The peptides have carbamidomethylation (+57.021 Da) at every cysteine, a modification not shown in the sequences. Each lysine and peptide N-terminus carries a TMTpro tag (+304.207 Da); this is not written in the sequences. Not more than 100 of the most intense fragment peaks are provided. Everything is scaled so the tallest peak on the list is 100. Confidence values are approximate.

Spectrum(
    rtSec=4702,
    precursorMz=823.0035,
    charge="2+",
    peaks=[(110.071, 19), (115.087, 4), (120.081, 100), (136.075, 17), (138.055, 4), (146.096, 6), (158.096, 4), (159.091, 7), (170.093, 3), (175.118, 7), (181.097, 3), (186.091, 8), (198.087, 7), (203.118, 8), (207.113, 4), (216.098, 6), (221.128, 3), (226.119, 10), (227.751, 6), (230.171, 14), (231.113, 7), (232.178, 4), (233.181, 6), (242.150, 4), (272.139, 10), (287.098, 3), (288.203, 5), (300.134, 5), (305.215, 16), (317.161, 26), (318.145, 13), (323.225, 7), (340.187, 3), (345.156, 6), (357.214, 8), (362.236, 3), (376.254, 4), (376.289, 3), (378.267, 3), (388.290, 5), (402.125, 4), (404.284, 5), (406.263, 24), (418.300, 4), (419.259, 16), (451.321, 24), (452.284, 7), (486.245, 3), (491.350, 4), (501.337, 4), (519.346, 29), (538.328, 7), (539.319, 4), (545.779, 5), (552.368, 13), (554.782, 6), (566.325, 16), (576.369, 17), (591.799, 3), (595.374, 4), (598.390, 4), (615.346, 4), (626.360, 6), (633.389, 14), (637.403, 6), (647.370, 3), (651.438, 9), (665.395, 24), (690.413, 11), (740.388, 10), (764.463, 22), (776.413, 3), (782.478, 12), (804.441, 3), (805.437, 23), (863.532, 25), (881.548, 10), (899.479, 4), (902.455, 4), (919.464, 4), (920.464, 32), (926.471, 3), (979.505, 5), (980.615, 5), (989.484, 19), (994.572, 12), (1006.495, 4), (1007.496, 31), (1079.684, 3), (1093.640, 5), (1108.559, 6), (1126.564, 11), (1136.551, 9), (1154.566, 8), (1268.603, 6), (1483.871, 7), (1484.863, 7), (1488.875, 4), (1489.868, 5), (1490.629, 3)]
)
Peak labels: [(451.32, "y1"), (552.37, "y2"), (651.44, "y3"), (782.48, "y4"), (881.55, "y5"), (980.62, "y6"), (1079.68, "y7"), (419.26, "b1"), (566.33, "b2"), (665.40, "b3"), (764.46, "b4"), (863.53, "b5"), (994.57, "b6"), (1093.64, "b7"), (538.33, "a2"), (637.40, "a3"), (120.08, "imm F"), (305.22, "whole tag")]
Leading candidate: NFVVVMVTK
Confidence in the match: 99%
PTMs: only the fixed ones
Calculated monoisotopic mass: 1643.9930 Da
Matched intensity: 34%
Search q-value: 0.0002
Neutral mass: 1643.992 Da

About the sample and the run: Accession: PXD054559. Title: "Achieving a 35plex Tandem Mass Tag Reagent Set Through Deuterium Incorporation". Species: Homo sapiens. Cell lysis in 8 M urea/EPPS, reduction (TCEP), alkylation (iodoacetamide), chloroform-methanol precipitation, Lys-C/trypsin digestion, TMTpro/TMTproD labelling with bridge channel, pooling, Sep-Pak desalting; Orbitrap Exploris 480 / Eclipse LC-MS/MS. Peptides were produced with trypsin as the protease. Ion dissociation was performed by HCD.